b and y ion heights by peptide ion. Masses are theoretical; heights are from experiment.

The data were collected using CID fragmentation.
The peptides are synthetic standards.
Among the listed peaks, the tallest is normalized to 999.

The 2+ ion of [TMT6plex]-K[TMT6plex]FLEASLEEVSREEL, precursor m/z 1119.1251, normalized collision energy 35
546.288  60 y4
587.428  290 b1
624.392  30 b7^2+
633.320  40 y5
688.913  110 b8^2+
732.389  180 y6
734.497  130 b2
753.434  300 b9^2+
802.969  70 b10^2+
825.915  20 y14^2+
846.485  80 b11^2+
847.581  160 b3
861.431  220 y7
924.535  200 b12^2+
976.623  400 b4
989.057  569 b13^2+
990.474  90 y8
1047.660  160 b5
1053.578  999 b14^2+
1103.558  50 y9
1134.692  80 b6
1190.590  90 y10
1247.776  70 b7
1261.627  300 y11
1376.819  190 b8
1390.670  90 y12
1503.754  90 y13
1505.862  200 b9
1604.930  50 b10
1650.822  170 y14
1691.962  20 b11

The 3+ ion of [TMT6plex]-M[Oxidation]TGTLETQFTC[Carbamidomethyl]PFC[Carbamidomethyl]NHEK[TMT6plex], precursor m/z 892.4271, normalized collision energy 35
321.692  91 y3^2+
376.276  363 y1
377.206  91 b1
458.729  182 y5^2+
505.318  272 y2
532.263  91 y6^2+
580.790  999 y7^2+
636.322  91 b4
642.377  272 y3
660.805  636 y8^2+
711.329  272 y9^2+
749.406  363 b5
756.420  363 y4
784.863  363 y10^2+
848.892  91 y11^2+
878.449  545 b6
916.451  182 y5
979.497  91 b7
1063.519  182 y6
1085.982  182 b16^2+
1107.555  182 b8
1150.038  182 y17^2+
1150.503  182 b17^2+
1160.572  818 y7
1254.624  182 b9
1320.603  182 y8
1355.671  182 b10
1421.650  91 y9
1515.702  182 b11

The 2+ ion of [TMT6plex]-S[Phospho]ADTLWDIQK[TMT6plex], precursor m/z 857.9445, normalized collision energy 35
376.276  450 y1
397.169  90 b1
459.766  30 y5^2+
468.206  20 b2
504.334  270 y2
516.308  50 y6^2+
566.832  20 y7^2+
583.233  320 b3
617.418  999 y3
624.345  30 y8^2+
684.280  60 b4
732.445  380 y4
797.364  120 b5
918.525  500 y5
983.444  180 b6
1031.609  200 y6
1098.471  420 b7
1132.656  739 y7
1211.555  90 b8
1247.683  100 y8
1318.720  180 y9
1339.613  120 b9

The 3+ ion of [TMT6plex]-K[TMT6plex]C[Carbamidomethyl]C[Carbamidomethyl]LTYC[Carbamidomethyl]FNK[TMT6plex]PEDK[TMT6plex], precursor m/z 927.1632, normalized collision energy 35
359.203  10 y4^2+
376.276  300 y1
491.303  60 y2
510.790  20 b4^2+
537.832  50 y5^2+
561.314  50 b5^2+
587.428  80 b1
594.853  40 y6^2+
620.345  30 y3
642.846  40 b6^2+
668.387  50 y7^2+
717.398  480 y4
722.861  60 b7^2+
747.459  20 b2
748.403  70 y8^2+
796.395  20 b8^2+
829.934  40 y9^2+
853.417  70 b9^2+
880.458  50 y10^2+
907.489  30 b3
937.000  10 y11^2+
1017.015  20 y12^2+
1020.573  40 b4
1032.046  679 b10^2+
1074.656  50 y5
1080.572  20 b11^2+
1097.031  100 y13^2+
1121.621  60 b5
1145.094  160 b12^2+
1188.699  50 y6
1202.607  999 b13^2+
1284.684  50 b6
1335.767  30 y7
1444.715  20 b7
1495.798  20 y8
1591.784  20 b8
1658.861  10 y9
1705.826  50 b9

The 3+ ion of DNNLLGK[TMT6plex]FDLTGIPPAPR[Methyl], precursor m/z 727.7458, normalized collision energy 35
230.077  100 b2
276.169  70 y5^2+
286.187  60 y2
344.120  60 b3
357.224  10 y3
454.277  50 y4
457.204  90 b4
468.287  10 y9^2+
492.787  40 b7^2+
525.801  30 y10^2+
551.330  999 y5
566.322  50 b8^2+
570.288  60 b5
599.335  30 y11^2+
623.835  480 b9^2+
627.310  50 b6
664.414  90 y6
680.377  160 b10^2+
721.436  160 y7
730.901  10 b11^2+
759.412  410 b12^2+
777.964  30 y12^2+
806.475  320 y13^2+
815.954  999 b13^2+
822.483  100 y8
863.017  170 y14^2+
864.480  50 b14^2+
913.006  20 b15^2+
919.559  80 y15^2+
935.567  240 y9
948.525  70 b16^2+
976.580  80 y16^2+
984.568  30 b7
997.051  40 b17^2+
1033.602  20 y17^2+
1050.594  40 y10
1197.663  40 y11
1630.900  40 b13

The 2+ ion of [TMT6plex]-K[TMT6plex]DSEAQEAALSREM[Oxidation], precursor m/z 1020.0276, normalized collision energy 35
587.428  222 b1
694.875  111 b9^2+
702.455  999 b2
793.387  111 y7
872.983  222 b12^2+
918.530  222 b4
937.505  555 b13^2+
1121.526  111 y10
1246.668  333 b7
1317.705  111 b8
1337.600  444 y12
1388.742  222 b9